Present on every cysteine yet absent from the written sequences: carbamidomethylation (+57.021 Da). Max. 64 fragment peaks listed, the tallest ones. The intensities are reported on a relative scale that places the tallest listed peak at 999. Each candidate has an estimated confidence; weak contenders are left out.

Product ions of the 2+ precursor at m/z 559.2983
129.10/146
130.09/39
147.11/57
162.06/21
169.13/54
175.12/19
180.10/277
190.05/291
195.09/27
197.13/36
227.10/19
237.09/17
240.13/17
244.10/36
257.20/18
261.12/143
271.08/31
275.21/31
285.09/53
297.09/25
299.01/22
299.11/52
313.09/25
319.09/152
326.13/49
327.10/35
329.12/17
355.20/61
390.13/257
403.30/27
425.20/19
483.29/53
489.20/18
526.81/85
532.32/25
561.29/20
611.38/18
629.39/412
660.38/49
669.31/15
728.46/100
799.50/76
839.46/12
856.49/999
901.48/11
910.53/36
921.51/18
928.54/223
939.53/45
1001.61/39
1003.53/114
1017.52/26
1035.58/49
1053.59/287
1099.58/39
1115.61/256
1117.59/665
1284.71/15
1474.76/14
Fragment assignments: y1 +K (147.11); y2 +K (275.21); y3 +K (403.30); y5 +PE (629.39); y6 +V (728.46); y7 +A (799.50); y8 +E (928.54); b1 +[Acetyl]-M[Oxidation] (190.05); b2 +E (319.09); b3 +A (390.13); b4 +V (489.20); y1-H2O (129.10); y1-NH3 (130.09); y2-H2O (257.20); y5-H2O (611.38); y8-H2O (910.53); b3-CH4SO (326.13); b4-CH4SO (425.20); a1 (162.06); precursor (1117.59); internal PEK (355.20); internal PEKK (483.29)
Call: [Acetyl]-M[Oxidation]EAVPEKKK (very strong)
Modifications: acetylation on the N-terminus and oxidation on M1
Mass error: -2.5 ppm
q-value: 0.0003
Neutral mass: 1116.582 Da
Residues whose order the peaks leave open: P5-E6

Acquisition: Species listed for the study: Homo sapiens and Mus musculus. Sample details: method: HCD, Orbitrap MS/MS peak list (MaxQuant). Proteolysis was carried out with trypsin. Peaks come from MaxQuant's processed lists, in which most multiply charged fragments are given as 1+.